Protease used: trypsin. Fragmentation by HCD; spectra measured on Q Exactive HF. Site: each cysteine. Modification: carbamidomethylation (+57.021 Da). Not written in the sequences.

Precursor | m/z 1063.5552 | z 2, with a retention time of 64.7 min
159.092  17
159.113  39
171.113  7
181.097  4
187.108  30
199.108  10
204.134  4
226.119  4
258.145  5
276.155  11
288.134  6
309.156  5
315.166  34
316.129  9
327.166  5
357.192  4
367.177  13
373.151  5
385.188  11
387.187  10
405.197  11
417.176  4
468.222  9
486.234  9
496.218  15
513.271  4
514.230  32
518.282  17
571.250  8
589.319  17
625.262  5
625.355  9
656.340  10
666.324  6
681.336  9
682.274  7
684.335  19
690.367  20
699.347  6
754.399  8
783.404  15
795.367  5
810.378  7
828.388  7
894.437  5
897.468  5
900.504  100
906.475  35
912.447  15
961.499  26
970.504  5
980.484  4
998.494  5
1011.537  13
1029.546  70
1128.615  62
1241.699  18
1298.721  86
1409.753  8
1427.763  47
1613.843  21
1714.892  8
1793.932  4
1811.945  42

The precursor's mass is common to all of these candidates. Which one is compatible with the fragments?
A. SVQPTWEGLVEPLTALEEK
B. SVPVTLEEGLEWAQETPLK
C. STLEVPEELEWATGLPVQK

Best fit: A
Tally of matched b and y ions: 22 for A, 2 for B and 3 for C.

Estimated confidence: very strong, 99%
Fragment assignments: 159.092 (imm(W)); 159.113 (a2); 171.113 (internal GL); 181.097 (internal PT-H2O); 187.108 (b2); 199.108 (internal PT); 226.119 (internal QP); 258.145 (y2-H2O); 276.155 (y2); 288.134 (internal TW); 309.156 (internal QPT-H2O); 315.166 (b3); 316.129 (internal WE); 327.166 (internal QPT); 367.177 (internal PTW-H2O); 373.151 (internal WEG); 385.188 (internal PTW); 387.187 (y3-H2O); 405.197 (y3); 417.176 (internal TWE); 486.234 (internal WEGL); 513.271 (b5); 514.230 (internal PTWE); 518.282 (y4); 571.250 (internal PTWEG); 589.319 (y5); 625.355 (internal PLTALE); 681.336 (b6-H2O); 684.335 (internal PTWEGL); 690.367 (y6); 699.347 (b6); 810.378 (b7-H2O); 828.388 (b7); 897.468 (y16-H2O++); 900.504 (y8); 906.475 (y16++); 961.499 (y17-H2O++); 970.504 (y17++); 980.484 (b9-H2O); 998.494 (b9); 1011.537 (y9-H2O); 1029.546 (y9); 1128.615 (y10); 1241.699 (y11); 1298.721 (y12); 1409.753 (y13-H2O); 1427.763 (y13); 1613.843 (y14); 1714.892 (y15); 1793.932 (y16-H2O); 1811.945 (y16)